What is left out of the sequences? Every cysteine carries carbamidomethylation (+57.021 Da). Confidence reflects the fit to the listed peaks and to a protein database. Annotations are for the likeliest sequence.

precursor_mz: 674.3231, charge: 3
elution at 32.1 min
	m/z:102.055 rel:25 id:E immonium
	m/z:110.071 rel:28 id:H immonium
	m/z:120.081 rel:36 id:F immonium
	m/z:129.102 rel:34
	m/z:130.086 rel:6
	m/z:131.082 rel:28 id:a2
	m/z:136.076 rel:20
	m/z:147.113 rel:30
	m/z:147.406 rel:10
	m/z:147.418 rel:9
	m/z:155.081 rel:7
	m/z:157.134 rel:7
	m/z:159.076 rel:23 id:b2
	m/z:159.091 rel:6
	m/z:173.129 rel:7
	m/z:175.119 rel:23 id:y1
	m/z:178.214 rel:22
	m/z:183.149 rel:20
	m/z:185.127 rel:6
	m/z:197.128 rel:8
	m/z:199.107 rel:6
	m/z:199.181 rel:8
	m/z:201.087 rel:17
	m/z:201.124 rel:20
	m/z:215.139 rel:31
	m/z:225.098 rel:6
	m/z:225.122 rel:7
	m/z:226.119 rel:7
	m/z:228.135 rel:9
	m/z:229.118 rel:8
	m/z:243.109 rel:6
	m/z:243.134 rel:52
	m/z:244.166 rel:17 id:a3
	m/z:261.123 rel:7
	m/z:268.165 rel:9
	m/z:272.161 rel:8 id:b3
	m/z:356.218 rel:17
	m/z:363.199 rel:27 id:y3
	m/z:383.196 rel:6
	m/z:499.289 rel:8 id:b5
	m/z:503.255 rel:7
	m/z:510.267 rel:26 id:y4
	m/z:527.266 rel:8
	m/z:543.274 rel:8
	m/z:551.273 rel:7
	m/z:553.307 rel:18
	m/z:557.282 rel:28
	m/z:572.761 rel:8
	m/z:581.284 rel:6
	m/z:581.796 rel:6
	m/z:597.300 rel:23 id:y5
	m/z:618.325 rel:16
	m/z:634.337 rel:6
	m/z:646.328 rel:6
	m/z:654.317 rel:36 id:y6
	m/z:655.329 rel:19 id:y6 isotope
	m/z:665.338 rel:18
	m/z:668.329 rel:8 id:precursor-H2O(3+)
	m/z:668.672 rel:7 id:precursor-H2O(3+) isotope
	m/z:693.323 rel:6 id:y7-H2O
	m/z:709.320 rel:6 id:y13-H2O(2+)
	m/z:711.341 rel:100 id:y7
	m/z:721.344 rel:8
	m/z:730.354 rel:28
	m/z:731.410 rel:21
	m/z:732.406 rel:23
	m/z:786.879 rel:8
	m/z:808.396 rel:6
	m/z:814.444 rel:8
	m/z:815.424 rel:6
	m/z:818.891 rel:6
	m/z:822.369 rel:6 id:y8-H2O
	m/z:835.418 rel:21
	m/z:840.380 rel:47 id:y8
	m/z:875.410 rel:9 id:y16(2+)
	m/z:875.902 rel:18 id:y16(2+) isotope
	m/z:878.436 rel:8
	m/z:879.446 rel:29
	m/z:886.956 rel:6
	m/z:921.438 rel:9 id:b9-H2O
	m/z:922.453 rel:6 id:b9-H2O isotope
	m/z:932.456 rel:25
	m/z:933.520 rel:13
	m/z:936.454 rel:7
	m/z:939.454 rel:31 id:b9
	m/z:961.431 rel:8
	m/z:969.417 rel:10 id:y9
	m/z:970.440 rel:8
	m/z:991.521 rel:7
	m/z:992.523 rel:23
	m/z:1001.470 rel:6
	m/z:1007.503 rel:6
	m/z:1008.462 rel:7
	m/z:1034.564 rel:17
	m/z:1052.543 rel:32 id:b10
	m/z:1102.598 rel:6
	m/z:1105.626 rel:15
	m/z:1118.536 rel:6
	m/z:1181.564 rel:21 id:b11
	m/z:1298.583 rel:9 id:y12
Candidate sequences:
- SALNLSHSELEEGGSFSTR [99%]
Theoretical neutral mass: 2019.9498 Da; Precursor error: -1.1 ppm; Matched intensity: 43%; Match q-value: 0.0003

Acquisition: Recorded for this sample: run type: standard; material: synthetic tryptic peptide pool. The instrument was Orbitrap Fusion ETD, and the fragmentation method was HCD. Sample: chemically synthesised peptides.